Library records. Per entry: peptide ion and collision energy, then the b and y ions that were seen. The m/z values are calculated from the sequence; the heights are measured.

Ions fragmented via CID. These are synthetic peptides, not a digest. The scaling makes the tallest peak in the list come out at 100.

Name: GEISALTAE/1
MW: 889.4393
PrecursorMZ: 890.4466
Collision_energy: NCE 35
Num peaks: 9
300.155 3 b3+
433.229 8 y4+
458.225 8 b5+
504.266 4 y5+
571.309 32 b6+
591.298 7 y6+
672.356 49 b7+
704.383 7 y7+
743.393 100 b8+

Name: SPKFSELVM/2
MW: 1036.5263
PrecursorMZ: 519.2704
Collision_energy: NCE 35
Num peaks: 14
150.058 6 y1+
249.127 13 y2+
313.187 3 b3+
362.211 1 y3+
395.211 14 b7++
427.228 2 y7++
444.745 100 b8++
460.255 1 b4+
491.253 6 y4+
547.287 2 b5+
676.330 5 b6+
789.414 52 b7+
853.449 1 y7+
888.483 56 b8+

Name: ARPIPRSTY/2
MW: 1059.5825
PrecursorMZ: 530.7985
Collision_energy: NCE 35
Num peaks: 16
182.081 6 y1+
228.146 21 b2+
268.171 1 b5++
283.129 6 y2+
325.198 1 b3+
346.222 14 b6++
368.703 3 y6++
389.738 3 b7++
417.229 15 y7++
438.282 23 b4+
440.262 26 b8++
495.280 6 y8++
623.315 24 y5+
736.399 1 y6+
833.452 100 y7+
879.516 4 b8+

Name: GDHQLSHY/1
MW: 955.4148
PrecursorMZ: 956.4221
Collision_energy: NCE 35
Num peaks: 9
319.140 1 y2+
438.173 11 b4+
519.256 6 y4+
551.257 20 b5+
638.289 25 b6+
647.315 4 y5+
775.348 50 b7+
784.374 100 y6+
899.401 1 y7+

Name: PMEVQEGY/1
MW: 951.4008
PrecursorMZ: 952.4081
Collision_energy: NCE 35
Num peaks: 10
358.143 32 b3+
368.145 2 y3+
457.212 40 b4+
496.204 18 y4+
585.270 50 b5+
595.272 10 y5+
714.313 100 b6+
724.315 6 y6+
771.334 45 b7+
855.355 1 y7+

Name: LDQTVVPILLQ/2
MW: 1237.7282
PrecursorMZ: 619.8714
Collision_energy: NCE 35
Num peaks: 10
260.160 2 y2+
373.245 3 y3+
557.293 51 b5+
583.381 74 y5+
656.361 75 b6+
682.450 100 y6+
866.498 7 b8+
882.566 1 y8+
979.582 3 b9+
1092.666 5 b10+

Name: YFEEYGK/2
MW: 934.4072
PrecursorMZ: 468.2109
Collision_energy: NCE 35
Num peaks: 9
204.134 2 y2+
311.139 31 b2+
367.198 7 y3+
386.679 2 y6++
440.182 14 b3+
496.240 10 y4+
569.224 3 b4+
625.283 100 y5+
772.351 15 y6+

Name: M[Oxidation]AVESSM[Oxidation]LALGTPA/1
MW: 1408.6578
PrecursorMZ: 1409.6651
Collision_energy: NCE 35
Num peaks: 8
789.417 2 y8+
881.374 6 b8+
952.411 18 b9+
1065.495 47 b10+
1092.524 5 y11+
1122.517 14 b11+
1223.565 100 b12+
1320.617 1 b13+

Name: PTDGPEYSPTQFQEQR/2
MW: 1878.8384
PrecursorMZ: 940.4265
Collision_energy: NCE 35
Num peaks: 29
303.178 4 y2+
314.135 2 b3+
371.156 2 b4+
432.220 5 y3+
517.257 2 y8++
560.279 8 y4+
560.773 2 y9++
597.251 7 b6+
707.347 21 y5+
755.352 7 y12++
760.315 15 b7+
783.863 13 y13++
835.406 8 y6+
841.376 3 y14++
847.347 14 b8+
891.900 4 y15++
1033.506 100 y8+
1045.447 2 b10+
1120.538 97 y9+
1173.506 5 b11+
1283.601 36 y10+
1320.574 4 b12+
1412.644 3 y11+
1448.633 3 b13+
1509.697 11 y12+
1566.718 10 y13+
1577.675 4 b14+
1681.745 3 y14+
1705.734 2 b15+

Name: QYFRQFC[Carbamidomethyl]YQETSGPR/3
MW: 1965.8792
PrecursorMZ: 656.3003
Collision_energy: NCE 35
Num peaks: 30
272.172 8 y2+
292.129 17 b2+
329.193 42 y3+
387.691 6 y7++
416.225 48 y4+
435.716 17 b6++
439.198 2 b3+
469.222 15 y8++
515.732 19 b7++
517.273 96 y5+
549.238 19 y9++
595.299 4 b4+
597.263 21 b8++
622.772 6 y10++
646.315 100 y6+
686.801 2 y11++
723.357 2 b5+
725.814 25 b10++
764.852 19 y12++
774.374 56 y7+
776.338 19 b11++
819.854 8 b12++
838.386 85 y13++
870.426 6 b6+
896.891 2 b14++
919.918 6 y14++
937.437 42 y8+
1030.456 6 b7+
1097.468 13 y9+
1193.520 4 b8+

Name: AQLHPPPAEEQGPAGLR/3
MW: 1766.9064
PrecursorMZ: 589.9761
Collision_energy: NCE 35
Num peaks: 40
175.119 3 y1+
200.103 3 b2+
257.161 11 y5++
285.672 3 y6++
288.203 4 y2+
313.187 2 b3+
345.224 17 y3+
349.701 10 y7++
371.206 2 b7++
406.724 6 b8++
414.222 8 y8++
416.262 5 y4+
450.246 15 b4+
471.246 25 b9++
478.743 3 y9++
513.314 60 y5+
514.262 14 y10++
535.767 68 b10++
547.299 2 b5+
562.788 4 y11++
570.336 100 y6+
599.796 32 b11++
611.315 3 y12++
628.307 45 b12++
644.352 3 b6+
659.841 13 y13++
676.833 2 b13++
698.394 29 y7+
712.352 15 b14++
728.371 2 y14++
741.404 6 b7+
784.913 7 y15++
797.405 9 b16++
812.441 18 b8+
827.437 7 y8+
941.484 21 b9+
956.480 2 y9+
1070.526 8 b10+
1198.585 1 b11+
1255.607 3 b12+

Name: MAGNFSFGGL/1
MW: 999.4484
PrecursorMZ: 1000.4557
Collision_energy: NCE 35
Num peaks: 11
374.149 3 b4+
393.213 2 y4+
480.245 9 y5+
521.218 13 b5+
608.250 7 b6+
627.314 19 y6+
741.357 5 y7+
755.318 31 b7+
798.378 23 y8+
812.340 14 b8+
869.415 100 y9+

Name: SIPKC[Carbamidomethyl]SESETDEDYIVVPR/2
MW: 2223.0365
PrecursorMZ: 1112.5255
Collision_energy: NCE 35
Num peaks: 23
371.240 4 y3+
470.309 4 y4+
583.393 3 y5+
586.302 1 b5+
746.456 11 y6+
802.376 2 b7+
861.483 3 y7+
990.525 8 y8+
1012.467 100 y17++
1018.451 2 b9+
1206.600 6 y10+
1234.526 4 b11+
1335.643 3 y11+
1363.568 1 b12+
1422.675 8 y12+
1478.595 3 b13+
1551.717 2 y13+
1638.749 5 y14+
1641.658 1 b14+
1754.743 1 b15+
1798.780 5 y15+
1853.811 3 b16+
1952.879 4 b17+